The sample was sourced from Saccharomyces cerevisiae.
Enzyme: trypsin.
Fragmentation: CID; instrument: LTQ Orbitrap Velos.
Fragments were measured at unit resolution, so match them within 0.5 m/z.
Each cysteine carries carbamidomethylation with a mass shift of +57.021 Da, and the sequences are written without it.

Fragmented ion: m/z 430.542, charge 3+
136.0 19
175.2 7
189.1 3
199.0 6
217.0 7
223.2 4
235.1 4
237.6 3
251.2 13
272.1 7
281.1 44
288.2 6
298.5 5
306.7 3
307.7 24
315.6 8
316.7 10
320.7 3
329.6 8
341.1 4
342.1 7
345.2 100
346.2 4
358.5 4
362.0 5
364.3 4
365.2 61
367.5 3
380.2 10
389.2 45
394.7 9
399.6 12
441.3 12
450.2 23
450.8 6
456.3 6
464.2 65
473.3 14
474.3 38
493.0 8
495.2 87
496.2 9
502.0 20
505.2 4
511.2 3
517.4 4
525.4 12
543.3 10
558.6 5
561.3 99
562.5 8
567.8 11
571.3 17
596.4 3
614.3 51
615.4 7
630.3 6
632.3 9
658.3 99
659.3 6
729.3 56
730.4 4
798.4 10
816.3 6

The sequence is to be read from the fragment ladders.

The precursor sits at m/z 430.542 with charge 3+, so the neutral mass is 1288.604 Da.

From the C-terminus, the y series, with water plus one proton (19.018) as its origin:
y1 175.2: +156.2 = R
y2 288.2: +113.0 = L/I
y3 345.2: +57.0 = G
y4 474.3: +129.1 = E
y5 561.3: +87.0 = S
y6 632.3: +71.0 = A
MH+ minus the last y ion: 657.3 = an unread stretch

b ions in order from the N-terminus, measured from a proton (1.007):
b2 251.2: +250.2 = a mass that would fit H + L/I, or S + Y
b3 380.2: +129.0 = E
b4 495.2: +115.0 = D
b5 658.3: +163.1 = Y
b6 729.3: +71.0 = A
b7 816.3: +87.0 = S

Partial sequence: [250.2 Da]EDYASEGLR. L is written for L/I.

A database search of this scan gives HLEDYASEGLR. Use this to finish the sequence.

250.2 = HL (calculated 250.143)
The peptide's calculated mass is 1288.605 Da.

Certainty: high
Peak assignments: 345.2 y3, 658.3 b5, 561.3 y5, 495.2 b4, 464.2 b8-H2O++, 365.2 b6++, 729.3 b6, 281.1 y5++, 474.3 y4, 307.7 y6-H2O++, 502.0 b9++, 136.0 immonium Y, 473.3 b8++, 251.2 b2, 399.6 b7-H2O++, 567.8 y10-H2O++, 380.2 b3, 316.7 y6++, 543.3 y5-H2O, 632.3 y6, 496.2 b4 13C, 493.0 b9-H2O++, 329.6 b5++, 175.2 y1, 288.2 y2, 816.3 b7, 659.3 b5 13C, 730.4 b6 13C, 223.2 a2